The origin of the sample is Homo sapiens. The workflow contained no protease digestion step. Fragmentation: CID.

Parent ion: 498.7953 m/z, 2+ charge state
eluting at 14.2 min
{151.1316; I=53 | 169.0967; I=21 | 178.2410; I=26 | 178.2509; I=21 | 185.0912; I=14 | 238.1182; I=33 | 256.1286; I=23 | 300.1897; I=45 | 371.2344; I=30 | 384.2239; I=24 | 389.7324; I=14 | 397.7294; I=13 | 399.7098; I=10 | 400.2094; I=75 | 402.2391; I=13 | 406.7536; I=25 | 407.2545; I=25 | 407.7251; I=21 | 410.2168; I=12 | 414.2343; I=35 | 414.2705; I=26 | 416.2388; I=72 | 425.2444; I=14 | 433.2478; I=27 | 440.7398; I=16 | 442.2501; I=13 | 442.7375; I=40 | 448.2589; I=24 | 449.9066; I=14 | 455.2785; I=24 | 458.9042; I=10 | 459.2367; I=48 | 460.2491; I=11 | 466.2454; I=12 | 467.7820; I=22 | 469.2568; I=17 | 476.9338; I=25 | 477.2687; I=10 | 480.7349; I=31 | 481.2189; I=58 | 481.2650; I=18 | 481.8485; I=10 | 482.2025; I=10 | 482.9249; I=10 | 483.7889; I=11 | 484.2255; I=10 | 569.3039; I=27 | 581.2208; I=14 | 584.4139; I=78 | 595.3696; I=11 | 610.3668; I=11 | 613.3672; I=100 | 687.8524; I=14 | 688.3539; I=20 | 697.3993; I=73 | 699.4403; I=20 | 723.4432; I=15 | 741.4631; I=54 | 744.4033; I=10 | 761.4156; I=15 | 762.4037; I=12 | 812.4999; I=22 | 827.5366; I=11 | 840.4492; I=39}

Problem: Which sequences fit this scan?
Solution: SPAKGQKPAL
Posterior probability: 99%

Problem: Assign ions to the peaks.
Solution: 613.37 = y6, 697.40 = b7, 741.46 = y7, 300.19 = y3, 238.12 = b3-18, 371.23 = y7^2+, 569.30 = b6, 433.25 = b9^2+, 407.25 = y8^2+ iso1, 406.75 = y8^2+, 455.28 = y9^2+, 384.22 = b4, 256.13 = b3, 812.50 = y8, 185.09 = b2, 397.73 = b8^2+, 610.37 = int PAKGQK

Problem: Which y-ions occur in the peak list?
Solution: y3, y6, y7, y8 and y9.

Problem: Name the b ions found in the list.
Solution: b2, b3, b4, b6, b7, b8 and b9.

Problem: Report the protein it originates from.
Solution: DNA ligase 1 (LIG1, P18858), residues 76 to 85.